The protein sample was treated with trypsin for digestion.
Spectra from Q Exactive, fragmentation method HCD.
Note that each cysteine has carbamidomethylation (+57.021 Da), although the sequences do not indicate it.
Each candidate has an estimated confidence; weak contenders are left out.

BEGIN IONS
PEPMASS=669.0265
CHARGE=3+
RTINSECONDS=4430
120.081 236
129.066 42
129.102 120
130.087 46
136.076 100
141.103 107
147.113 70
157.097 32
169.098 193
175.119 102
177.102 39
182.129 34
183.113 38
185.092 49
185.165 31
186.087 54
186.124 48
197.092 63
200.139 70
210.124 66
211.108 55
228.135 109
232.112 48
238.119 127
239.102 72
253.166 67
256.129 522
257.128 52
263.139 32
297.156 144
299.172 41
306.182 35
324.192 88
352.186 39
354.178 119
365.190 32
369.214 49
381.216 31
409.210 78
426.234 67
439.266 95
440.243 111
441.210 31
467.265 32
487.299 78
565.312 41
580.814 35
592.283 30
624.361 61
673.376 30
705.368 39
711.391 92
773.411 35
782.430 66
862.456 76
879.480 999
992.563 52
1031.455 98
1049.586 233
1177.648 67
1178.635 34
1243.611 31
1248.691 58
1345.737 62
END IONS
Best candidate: (+42.01)-VNLGFSPAQGLPASHAQLR, probability 0.80
Observed mass: 2004.058 Da
Fragment matches:
- imm F, 120.081
- internal PA-CO, 141.103
- internal SP-CO, 157.097
- internal PA, 169.098
- y1, 175.119
- internal SP, 185.092
- internal QG, 186.087
- a2, 228.135
- b2-H2O, 238.119
- b2-NH3, 239.102
- b2, 256.129
- internal PAQ, 297.156
- internal QGL, 299.172
- b3-NH3, 352.186
- internal PAQG, 354.178
- b3, 369.214
- b4-NH3, 409.210
- b4, 426.234
- y8(2+), 440.243
- internal PAQGL, 467.265
- y4, 487.299
- y11-NH3(2+), 580.814
- internal PASHAQ, 592.283
- y5, 624.361
- y13(2+), 673.376
- y6, 711.391
- y7, 782.430
- y8-NH3, 862.456
- y8, 879.480
- y9, 992.563
- y10, 1049.586
- y11, 1177.648
- y12, 1248.691
- y13, 1345.737